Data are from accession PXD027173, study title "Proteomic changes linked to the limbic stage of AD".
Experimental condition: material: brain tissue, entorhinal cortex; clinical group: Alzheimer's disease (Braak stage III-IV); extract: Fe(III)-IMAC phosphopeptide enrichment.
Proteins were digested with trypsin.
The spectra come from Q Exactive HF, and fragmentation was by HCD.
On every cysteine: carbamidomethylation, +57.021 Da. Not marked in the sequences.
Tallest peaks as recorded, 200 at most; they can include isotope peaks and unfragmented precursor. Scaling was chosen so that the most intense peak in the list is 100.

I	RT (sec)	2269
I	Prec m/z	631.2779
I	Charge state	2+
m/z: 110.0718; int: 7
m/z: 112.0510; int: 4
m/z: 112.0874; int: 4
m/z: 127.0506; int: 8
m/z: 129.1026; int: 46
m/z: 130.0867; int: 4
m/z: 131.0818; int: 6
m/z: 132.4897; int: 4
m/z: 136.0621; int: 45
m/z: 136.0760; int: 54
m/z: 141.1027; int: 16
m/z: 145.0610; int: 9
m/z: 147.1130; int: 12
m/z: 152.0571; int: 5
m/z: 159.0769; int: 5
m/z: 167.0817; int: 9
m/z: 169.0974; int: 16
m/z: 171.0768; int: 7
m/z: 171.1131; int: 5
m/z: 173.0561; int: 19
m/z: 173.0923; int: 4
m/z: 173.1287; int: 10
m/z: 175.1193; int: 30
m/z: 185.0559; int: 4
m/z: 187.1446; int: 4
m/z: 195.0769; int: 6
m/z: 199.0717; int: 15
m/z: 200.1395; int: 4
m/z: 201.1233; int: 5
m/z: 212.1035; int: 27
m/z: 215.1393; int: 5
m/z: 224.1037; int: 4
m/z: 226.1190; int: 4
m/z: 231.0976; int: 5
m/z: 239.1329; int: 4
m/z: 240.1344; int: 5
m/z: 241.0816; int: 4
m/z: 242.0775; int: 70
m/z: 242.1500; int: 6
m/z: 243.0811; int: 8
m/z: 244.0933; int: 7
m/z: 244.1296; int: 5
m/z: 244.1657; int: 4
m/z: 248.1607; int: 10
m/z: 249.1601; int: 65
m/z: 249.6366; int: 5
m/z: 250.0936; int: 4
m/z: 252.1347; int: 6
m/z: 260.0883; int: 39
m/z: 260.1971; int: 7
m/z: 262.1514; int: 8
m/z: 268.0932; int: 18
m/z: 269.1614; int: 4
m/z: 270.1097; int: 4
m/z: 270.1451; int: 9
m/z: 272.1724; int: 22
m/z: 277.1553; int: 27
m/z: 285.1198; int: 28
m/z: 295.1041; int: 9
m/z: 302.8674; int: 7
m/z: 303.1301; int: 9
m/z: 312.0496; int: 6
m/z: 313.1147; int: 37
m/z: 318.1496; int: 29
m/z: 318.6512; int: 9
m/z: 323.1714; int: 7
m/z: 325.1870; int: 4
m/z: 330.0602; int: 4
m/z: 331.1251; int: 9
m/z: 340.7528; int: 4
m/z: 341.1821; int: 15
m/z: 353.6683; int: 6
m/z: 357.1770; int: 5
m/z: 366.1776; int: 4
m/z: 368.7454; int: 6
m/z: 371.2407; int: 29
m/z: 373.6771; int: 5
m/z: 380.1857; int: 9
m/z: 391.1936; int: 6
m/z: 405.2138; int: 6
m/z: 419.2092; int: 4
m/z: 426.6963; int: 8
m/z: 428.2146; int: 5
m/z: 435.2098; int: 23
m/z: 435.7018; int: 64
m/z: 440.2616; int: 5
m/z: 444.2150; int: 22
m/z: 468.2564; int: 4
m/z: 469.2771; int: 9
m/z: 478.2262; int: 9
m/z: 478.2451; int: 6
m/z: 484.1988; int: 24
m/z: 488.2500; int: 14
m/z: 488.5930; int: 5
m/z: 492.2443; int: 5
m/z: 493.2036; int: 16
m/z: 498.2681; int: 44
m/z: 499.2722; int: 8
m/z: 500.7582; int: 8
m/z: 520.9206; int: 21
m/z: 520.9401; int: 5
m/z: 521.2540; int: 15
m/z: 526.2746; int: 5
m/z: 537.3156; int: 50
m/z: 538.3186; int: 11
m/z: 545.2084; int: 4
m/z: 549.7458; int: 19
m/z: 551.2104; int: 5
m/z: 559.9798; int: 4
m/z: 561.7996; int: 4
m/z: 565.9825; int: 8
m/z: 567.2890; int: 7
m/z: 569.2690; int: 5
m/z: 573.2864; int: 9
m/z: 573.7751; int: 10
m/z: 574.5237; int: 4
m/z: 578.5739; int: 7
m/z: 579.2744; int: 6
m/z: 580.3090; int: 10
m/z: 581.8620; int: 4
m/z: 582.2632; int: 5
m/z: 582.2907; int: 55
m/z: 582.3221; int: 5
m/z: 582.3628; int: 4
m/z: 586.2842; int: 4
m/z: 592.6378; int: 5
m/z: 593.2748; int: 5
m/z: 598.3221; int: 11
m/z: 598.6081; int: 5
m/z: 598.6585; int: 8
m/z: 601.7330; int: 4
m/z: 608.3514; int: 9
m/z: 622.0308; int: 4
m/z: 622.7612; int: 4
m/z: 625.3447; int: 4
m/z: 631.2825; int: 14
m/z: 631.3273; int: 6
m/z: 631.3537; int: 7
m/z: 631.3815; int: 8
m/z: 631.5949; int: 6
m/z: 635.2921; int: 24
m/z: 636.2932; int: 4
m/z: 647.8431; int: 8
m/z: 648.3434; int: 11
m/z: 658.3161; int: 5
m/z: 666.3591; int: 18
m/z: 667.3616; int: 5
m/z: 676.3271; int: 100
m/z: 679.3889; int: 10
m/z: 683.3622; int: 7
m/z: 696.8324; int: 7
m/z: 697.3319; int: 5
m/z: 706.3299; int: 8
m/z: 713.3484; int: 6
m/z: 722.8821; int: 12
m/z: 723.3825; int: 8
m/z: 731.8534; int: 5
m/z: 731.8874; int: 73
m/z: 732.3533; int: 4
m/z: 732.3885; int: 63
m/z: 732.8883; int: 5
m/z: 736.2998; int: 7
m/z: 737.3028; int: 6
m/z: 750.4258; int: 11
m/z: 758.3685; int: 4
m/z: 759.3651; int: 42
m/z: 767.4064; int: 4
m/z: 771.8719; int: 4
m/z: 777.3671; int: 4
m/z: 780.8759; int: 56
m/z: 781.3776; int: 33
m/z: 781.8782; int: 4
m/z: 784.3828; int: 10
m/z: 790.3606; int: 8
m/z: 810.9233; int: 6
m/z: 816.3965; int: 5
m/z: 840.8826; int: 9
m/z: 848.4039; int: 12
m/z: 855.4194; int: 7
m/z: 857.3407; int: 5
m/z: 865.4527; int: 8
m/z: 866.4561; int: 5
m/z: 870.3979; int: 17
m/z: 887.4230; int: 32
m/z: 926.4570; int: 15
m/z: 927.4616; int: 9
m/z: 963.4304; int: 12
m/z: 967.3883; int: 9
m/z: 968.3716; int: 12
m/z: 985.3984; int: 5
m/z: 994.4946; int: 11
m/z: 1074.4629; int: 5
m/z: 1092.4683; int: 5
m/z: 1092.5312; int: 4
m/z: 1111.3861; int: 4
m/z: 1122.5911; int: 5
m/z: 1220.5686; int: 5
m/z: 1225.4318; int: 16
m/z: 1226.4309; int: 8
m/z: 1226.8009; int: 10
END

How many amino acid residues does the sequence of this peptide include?
Residues: 10.

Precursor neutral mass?
The neutral mass is 1260.541 Da, from (m/z − 1.00728) × 2.

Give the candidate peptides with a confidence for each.
YLQT[+79.9663]PTSSER
Match probability: 0.99
Close rivals: none close

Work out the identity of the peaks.
- y6+, 676.3271
- a2+, 249.1601
- precursor-H3PO4++, 582.2907
- Y immonium, 136.0760
- y7-H3PO4+, 759.3651
- y8-H3PO4+, 887.4230
- y1+, 175.1193
- b2+, 277.1553
- y8-H2O++, 484.1988
- y8-H3PO4++, 444.2150
- y9++, 549.7458
- y8++, 493.2036
- b4-H3PO4+, 488.2500
- y8-NH3+, 968.3716
- y7-H3PO4++, 380.1857
- y8-H2O+, 967.3883
- y4+, 478.2262
- y9-H3PO4++, 500.7582
- b3+, 405.2138
- y3+, 391.1936
- y5+, 579.2744
- y8+, 985.3984
- y6-H2O+, 658.3161
- y7+, 857.3407
- precursor-NH3++, 622.7612
- R-NH3 immonium, 112.0874

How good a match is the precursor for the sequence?
Theory gives m/z 631.2767; the error is then +2.0 ppm.

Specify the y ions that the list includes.
y1, y3, y4, y5, y6, y7, y8 and y9.